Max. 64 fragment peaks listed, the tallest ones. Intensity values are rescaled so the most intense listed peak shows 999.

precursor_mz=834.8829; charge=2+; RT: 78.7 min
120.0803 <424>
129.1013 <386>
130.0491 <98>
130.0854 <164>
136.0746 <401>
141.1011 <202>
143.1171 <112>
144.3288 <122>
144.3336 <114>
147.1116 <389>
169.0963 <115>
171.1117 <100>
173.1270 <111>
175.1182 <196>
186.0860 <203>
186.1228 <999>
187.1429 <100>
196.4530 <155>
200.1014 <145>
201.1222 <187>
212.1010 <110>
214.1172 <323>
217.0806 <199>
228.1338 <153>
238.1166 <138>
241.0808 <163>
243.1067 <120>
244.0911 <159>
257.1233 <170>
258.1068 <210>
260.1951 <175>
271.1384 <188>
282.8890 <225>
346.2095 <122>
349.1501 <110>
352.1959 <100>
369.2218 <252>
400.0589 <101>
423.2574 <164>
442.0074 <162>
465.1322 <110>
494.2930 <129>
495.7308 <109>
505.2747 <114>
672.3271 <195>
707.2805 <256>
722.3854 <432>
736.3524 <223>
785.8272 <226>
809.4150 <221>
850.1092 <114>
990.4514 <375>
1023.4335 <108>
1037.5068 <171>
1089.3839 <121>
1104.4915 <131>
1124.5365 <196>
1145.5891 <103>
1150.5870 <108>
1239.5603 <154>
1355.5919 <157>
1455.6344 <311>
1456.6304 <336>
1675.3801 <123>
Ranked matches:
- NVTDDSNNSPMAYIK, 99%
PTMs: none | Molecular formula: C69H109N19O27S | Calculated mass: 1667.7461 Da | Mass error: +3.1 ppm | Explained intensity: 39% | Cleavages seen: 10 of 14 | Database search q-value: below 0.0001 | Source protein: E2F transcription factor 4 (E2F4, A0A671USK9) | Residues: 137-151 | Measured neutral mass: 1667.751 Da
What each peak is: 147.1116 y1, 260.1951 y2, 423.2574 y3, 494.2930 y4, 722.3854 y6, 809.4150 y7, 1037.5068 y9, 1124.5365 y10, 1239.5603 y11, 1455.6344 y13, 214.1172 b2, 129.1013 y1-H2O, 130.0854 y1-NH3, 186.1228 a2, 136.0746 immonium Y, 1456.6304 y13 isotope

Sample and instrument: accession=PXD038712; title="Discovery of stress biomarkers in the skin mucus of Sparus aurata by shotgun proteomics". Sample organism: Sparus aurata. Sample conditions: material: skin mucus; treatment: repeated net-handling. The protein sample was treated with trypsin for digestion. Data acquired on Q Exactive.